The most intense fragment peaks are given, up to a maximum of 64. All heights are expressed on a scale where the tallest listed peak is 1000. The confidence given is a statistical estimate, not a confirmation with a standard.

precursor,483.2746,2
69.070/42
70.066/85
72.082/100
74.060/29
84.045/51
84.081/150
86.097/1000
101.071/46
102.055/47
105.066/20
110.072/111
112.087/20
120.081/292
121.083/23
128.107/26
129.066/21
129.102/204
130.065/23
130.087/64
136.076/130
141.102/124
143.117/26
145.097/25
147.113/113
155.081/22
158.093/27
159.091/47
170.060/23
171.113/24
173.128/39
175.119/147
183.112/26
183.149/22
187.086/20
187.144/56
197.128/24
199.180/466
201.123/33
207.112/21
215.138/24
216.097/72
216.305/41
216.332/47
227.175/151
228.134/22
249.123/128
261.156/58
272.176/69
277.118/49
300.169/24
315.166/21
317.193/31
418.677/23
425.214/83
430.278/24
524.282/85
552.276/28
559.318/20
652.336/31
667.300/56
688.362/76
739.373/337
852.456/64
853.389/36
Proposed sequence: ILSQVSYR
Conf.: high
Mods: none | Bonds covered: 6 of 7 | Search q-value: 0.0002 | Protein's organism: Mus musculus | Observed mass: 964.535 Da | Order not shown by the fragments: S6-Y7
Identified fragments: y1 at 175.119, y3 at 425.214, y4 at 524.282, y5 at 652.336, y6 at 739.373, y7 at 852.456, b2 at 227.175, y1-NH3 at 158.093, a2 at 199.180, int LS-CO at 173.128, int LS-H2O at 183.112, int LS at 201.123, int SQ at 216.097, int QV at 228.134, int SQV at 315.166, imm(V) at 72.082, imm(Q-NH3) at 84.045, imm(L/I) at 86.097, imm(Q) at 101.071, imm(R-NH3) at 112.087, imm(Y) at 136.076
Another precursor seems to contribute: FEEELAAR (2+, m/z 482.74): b2 at 277.118, y3 at 317.193, y4 at 430.278, y5 at 559.318, y6 at 688.362

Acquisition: Organism(s): Mus musculus. Conditions of this sample: strain: C57BL/6; material: jejunum enterocytes. Proteins were cut into peptides with trypsin. The method of fragmentation was HCD.